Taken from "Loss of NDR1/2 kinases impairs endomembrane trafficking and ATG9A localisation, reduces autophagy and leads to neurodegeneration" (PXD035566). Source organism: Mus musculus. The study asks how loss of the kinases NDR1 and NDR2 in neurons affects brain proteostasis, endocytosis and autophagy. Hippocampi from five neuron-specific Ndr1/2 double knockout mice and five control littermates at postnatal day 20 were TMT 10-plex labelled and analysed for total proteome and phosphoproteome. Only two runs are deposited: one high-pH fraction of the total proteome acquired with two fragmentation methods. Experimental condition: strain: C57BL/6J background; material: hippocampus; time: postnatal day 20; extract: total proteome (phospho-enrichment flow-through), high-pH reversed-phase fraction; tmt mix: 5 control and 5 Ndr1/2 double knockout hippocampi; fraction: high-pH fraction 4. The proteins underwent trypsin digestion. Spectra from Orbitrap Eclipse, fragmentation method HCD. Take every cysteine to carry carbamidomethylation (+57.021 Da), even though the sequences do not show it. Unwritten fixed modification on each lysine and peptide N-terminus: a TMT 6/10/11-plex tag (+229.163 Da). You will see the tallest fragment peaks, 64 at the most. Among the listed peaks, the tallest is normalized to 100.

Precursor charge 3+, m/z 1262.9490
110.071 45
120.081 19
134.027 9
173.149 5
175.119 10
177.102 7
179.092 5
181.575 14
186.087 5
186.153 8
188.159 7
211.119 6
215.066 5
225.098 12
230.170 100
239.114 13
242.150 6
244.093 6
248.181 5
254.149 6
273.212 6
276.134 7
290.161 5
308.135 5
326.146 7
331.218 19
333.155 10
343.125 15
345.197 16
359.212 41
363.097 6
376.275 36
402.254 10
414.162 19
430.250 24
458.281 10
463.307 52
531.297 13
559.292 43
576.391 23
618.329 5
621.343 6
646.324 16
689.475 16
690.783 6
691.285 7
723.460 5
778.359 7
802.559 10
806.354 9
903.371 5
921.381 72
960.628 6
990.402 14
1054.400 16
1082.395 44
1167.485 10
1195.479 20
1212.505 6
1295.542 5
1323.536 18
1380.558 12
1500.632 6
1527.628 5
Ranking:
1. EAESCDCLQ[+0.9840]GFQLTHSLGGGTGSGM[+15.9949]GTLLISK: tentative, 45%
2. something unlisted: tentative, 55%
Neutral mass: 3785.825 Da
Peak annotations:
m/z 110.071: imm. H
m/z 120.081: imm. F
m/z 211.119: int(TH-28)
m/z 225.098: int(HS)
m/z 230.170: whole tag
m/z 239.114: int(TH)
m/z 242.150: int(QL)
m/z 276.134: int(FQ)
m/z 308.135: int(THS-18)
m/z 326.146: int(THS)
m/z 331.218: a1
m/z 333.155: int(GFQ)
m/z 359.212: b1
m/z 363.097: int(SCD)
m/z 376.275: y1
m/z 402.254: a2
m/z 430.250: b2
m/z 463.307: y2
m/z 531.297: a3
m/z 559.292: b3
m/z 576.391: y3
m/z 618.329: a4
m/z 646.324: b4
m/z 689.475: y4
m/z 778.359: a5
m/z 802.559: y5
m/z 806.354: b5
m/z 903.371: b6-18
m/z 921.381: b6
m/z 960.628: y7
m/z 1295.542: a9
m/z 1323.536: b9
m/z 1380.558: b10
m/z 1527.628: b11